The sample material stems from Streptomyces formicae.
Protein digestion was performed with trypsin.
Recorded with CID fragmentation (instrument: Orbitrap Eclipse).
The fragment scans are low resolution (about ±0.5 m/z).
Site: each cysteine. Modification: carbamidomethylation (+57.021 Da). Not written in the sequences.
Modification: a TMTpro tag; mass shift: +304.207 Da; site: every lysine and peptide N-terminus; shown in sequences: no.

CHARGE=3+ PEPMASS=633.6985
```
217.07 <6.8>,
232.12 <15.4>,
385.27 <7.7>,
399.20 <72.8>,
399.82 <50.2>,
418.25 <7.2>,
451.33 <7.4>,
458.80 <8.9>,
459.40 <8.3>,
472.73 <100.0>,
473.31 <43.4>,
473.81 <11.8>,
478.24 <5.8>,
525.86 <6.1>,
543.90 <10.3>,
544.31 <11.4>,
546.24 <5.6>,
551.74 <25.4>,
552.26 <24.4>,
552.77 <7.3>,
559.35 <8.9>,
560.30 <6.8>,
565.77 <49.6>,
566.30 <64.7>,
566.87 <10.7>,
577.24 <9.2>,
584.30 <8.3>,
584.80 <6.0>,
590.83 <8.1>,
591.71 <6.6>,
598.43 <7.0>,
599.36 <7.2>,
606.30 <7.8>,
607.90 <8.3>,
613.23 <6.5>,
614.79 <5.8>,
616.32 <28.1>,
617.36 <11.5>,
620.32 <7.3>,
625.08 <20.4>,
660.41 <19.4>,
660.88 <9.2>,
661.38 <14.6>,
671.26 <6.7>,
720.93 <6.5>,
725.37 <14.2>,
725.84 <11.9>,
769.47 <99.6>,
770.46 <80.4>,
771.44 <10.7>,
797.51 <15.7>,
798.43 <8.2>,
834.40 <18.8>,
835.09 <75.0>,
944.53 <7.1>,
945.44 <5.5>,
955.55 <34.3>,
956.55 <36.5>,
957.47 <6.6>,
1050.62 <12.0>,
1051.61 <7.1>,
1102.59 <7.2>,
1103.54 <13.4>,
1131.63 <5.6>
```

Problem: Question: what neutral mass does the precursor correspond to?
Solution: Taking the proton mass 1.00728 off the m/z and then multiplying by 3 gives 1898.074 Da.

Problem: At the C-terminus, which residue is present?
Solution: Arginine, i.e. R.

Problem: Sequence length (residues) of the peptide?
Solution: 13 residues.

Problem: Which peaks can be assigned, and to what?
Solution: y2 (232.12), y5 (559.35), y7 (769.47), y7++ (385.27), y8 (955.55), y8++ (478.24), y9 (1102.59), y9++ (551.74), y10++ (620.32), b1 (418.25), b3 (660.41), b4 (797.51), b4++ (399.20), b5 (944.53), b5++ (472.73), b6++ (566.30), b11++ (834.40), b4 isotope (798.43)

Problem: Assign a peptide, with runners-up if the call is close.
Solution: ILEHFWPLVLDGR
Confidence in the match: 0.99

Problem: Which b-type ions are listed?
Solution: b1, b3, b4, b5, b6 and b11.

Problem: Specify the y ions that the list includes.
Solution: y2, y5, y7, y8, y9 and y10.